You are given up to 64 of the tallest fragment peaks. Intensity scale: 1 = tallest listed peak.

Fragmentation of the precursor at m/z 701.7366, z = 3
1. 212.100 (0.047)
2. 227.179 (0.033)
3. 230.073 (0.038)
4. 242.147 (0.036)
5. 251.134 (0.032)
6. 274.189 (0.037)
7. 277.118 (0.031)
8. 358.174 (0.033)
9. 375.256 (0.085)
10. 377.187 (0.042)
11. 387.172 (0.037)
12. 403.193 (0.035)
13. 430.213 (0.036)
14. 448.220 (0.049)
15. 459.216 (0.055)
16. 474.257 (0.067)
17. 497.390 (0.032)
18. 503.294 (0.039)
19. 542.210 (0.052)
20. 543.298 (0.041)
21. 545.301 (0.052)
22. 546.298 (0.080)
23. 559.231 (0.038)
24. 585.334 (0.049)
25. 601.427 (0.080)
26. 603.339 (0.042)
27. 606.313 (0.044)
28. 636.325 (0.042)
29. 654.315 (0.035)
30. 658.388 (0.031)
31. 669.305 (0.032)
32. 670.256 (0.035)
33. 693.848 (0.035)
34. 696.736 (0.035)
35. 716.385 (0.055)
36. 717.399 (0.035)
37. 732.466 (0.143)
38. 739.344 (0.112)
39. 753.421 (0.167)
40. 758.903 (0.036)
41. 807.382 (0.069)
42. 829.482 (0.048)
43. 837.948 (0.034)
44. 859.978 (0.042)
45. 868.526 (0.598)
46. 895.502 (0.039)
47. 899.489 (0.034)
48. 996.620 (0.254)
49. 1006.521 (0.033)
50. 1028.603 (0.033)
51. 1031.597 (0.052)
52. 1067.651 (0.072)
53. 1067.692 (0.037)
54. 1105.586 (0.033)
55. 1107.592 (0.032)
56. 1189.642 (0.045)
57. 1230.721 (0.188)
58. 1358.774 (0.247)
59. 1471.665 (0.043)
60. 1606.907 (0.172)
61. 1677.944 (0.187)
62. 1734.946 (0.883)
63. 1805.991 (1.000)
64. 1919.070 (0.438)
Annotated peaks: 274.189 -> y2; 448.220 -> internal ATFQ; 545.301 -> y5; 658.388 -> y6; 753.421 -> y13^2+; 868.526 -> y8; 996.620 -> y9; 1067.651 -> y10; 1107.592 -> b11; 1230.721 -> y11; 1358.774 -> y12; 1606.907 -> y14; 1677.944 -> y15; 1734.946 -> y16; 1805.991 -> y17; 1919.070 -> y18
Ranked matches:
* ALLAGATFQYAKPLLAAEVR, 99%
Modified residues: none | Observed mass: 2102.188 Da | Residues the ladder does not order: A1-L2, P13-L14, A16-E18, V19-R20

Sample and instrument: The protein sample was treated with trypsin for digestion. Acquisition instrument: timsTOF Pro.